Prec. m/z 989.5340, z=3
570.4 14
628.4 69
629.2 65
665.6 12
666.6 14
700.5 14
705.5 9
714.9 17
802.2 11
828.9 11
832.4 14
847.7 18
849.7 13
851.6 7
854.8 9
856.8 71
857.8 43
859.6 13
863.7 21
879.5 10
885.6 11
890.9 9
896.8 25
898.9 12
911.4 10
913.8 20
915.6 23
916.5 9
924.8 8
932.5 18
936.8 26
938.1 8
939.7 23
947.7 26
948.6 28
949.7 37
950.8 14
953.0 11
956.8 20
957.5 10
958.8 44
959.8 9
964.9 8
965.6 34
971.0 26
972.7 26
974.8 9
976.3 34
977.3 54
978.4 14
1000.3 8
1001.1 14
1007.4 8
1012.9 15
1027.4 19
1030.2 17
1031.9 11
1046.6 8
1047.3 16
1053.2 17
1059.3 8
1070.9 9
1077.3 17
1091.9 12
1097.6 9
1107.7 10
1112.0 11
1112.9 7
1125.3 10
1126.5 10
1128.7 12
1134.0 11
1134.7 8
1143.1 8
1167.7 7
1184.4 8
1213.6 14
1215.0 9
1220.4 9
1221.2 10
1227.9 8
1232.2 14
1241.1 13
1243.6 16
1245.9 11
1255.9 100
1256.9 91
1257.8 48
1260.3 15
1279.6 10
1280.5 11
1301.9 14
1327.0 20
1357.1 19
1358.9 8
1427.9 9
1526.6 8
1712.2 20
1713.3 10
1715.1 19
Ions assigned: 851.6 -> y8+, 948.6 -> y9+, 1255.9 -> y12+, 1327.0 -> y13+, 947.7 -> y19++, 700.5 -> b7+, 863.7 -> b8+, 1357.1 -> b13+, 1427.9 -> b14+, 714.9 -> b14++, 1712.2 -> b17+, 856.8 -> b17++, 958.8 -> b9-H2O+, 959.8 -> b9-H2O+ isotope, 1256.9 -> y12+ isotope, 1713.3 -> b17+ isotope
First choice: VATDVDVYIPVAIAVNAPPLPGANAEVYK
Probability correct: 90%
PTMs: none
Elemental formula: C137H216N32O41
Matched intensity: 27%
Backbone bonds with an ion: 9 of 28

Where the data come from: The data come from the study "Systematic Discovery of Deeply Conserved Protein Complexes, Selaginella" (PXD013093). The sample originates from Selaginella moellendorffii. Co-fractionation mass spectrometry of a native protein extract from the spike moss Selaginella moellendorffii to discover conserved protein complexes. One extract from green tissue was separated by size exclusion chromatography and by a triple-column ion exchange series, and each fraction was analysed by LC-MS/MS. Experimental condition: run type: fraction series; material: green tissue; extract: native protein extract, size exclusion chromatography; fraction: SEC fraction 33. Proteins were proteolysed with trypsin. Mass spectrometer: Orbitrap Fusion Lumos. The fragment scans are low resolution (about ±0.5 m/z).